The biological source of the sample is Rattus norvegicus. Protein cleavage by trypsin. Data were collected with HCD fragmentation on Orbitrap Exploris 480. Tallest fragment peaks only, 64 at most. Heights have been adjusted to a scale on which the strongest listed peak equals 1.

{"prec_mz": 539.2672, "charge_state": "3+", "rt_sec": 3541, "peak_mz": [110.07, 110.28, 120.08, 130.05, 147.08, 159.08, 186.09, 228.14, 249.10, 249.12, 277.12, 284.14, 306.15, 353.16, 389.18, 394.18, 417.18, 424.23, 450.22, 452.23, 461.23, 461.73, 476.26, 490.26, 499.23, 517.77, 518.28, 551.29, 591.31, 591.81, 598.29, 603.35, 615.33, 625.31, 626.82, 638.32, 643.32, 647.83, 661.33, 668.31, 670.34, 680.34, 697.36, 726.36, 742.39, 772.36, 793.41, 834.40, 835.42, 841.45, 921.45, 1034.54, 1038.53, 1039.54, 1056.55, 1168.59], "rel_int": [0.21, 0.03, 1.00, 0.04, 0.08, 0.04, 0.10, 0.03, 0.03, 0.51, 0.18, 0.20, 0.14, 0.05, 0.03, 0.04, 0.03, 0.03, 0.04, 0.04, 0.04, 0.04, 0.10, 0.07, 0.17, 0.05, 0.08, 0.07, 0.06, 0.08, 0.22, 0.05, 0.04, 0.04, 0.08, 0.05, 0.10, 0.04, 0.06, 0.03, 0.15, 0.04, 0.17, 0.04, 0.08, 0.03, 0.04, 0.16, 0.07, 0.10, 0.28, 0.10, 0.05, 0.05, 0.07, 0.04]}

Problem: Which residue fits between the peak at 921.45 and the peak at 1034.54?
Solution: The spacing of 113.09 matches leucine or isoleucine (L/I), whose residue mass is 113.08.

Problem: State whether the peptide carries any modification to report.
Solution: The answer is no.

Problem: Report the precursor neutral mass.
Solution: That works out to 1614.780 Da: (m/z − 1.00728) × 3.

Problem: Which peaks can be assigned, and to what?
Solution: 147.08 (y1 +Q) | 284.14 (y2 +H) | 499.23 (y4 +SQ) | 598.29 (y5 +V) | 697.36 (y6 +V) | 921.45 (y8 +SH) | 461.23 (y8^2) | 1034.54 (y9 +L) | 517.77 (y9^2) | 591.31 (y10^2 +F) | 626.82 (y11^2 +A) | 670.34 (y12^2 +S) | 277.12 (b2 +FE) | 130.05 (y1-NH3) | 394.18 (y3-H2O) | 680.34 (y6-NH3) | 661.33 (y12-H2O^2) | 417.18 (b4-H2O) | 726.36 (b13-H2O^2) | 249.12 (a2) | 159.08 (int SA) | 306.15 (int SAF) | 353.16 (int SQH) | 110.07 (immonium H) | 120.08 (immonium F) | 461.73 (y8^2 13C) | 591.81 (y10^2 13C)

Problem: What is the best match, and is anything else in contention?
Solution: FESAFLSHVVSQHQ
P(correct): 99%
Also possible: none

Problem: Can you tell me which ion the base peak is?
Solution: The peak at m/z 120.08 is assigned to immonium F, which represents the immonium ion of phenylalanine.

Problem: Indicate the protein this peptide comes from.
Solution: ATP synthase F(1) complex subunit alpha, mitochondrial (Atp5f1a, P15999), residues 507 to 520; the same sequence is also encoded elsewhere (other genes: 1).